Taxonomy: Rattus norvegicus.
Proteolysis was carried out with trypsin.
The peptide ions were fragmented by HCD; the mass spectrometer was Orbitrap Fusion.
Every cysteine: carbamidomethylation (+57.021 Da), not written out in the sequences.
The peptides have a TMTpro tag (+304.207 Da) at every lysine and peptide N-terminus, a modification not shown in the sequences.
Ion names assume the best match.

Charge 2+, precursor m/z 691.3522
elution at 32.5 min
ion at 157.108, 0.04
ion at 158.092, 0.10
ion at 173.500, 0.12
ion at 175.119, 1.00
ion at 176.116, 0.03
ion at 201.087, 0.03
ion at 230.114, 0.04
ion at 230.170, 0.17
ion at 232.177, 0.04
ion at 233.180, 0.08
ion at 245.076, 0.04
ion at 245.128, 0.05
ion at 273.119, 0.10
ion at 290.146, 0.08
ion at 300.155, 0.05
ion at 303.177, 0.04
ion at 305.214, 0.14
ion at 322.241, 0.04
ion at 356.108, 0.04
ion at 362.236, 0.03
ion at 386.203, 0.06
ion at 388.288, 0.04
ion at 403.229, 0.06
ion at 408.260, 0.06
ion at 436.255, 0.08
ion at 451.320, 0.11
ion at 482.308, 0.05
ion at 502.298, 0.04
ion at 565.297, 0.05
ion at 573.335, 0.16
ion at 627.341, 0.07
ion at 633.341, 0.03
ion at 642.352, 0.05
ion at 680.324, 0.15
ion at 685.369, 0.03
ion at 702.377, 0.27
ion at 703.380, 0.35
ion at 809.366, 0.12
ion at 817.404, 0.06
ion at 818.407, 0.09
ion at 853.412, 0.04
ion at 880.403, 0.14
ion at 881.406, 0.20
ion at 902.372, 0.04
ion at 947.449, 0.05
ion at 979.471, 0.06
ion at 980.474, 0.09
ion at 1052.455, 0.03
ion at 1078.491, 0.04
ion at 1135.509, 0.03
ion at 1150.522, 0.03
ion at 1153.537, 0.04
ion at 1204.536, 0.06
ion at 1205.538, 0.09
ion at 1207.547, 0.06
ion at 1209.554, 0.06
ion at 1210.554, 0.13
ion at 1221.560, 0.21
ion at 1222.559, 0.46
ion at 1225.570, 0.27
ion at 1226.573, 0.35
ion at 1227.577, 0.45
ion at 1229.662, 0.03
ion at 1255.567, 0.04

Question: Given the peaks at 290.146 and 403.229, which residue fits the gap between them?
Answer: Taking the difference yields 113.083, in agreement with leucine or isoleucine (L/I), residue mass 113.084.

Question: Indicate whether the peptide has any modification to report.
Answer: Nope.

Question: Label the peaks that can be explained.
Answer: 157.11 is y1-H2O, 158.09 is y1-NH3, 175.12 is y1, 273.12 is y2-NH3, 290.15 is y2, 300.16 is internal EAV, 305.21 is cleaved tag, 386.20 is y3-NH3, 403.23 is y3, 408.26 is a1, 436.26 is b1, 502.30 is y4, 565.30 is b2, 573.34 is y5, 680.32 is b3, 702.38 is y6, 809.37 is b4, 817.40 is y7, 880.40 is b5, 979.47 is b6

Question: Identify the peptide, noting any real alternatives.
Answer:
- MEDEAVLDR (99%)

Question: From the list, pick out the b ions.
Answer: b1, b2, b3, b4, b5 and b6.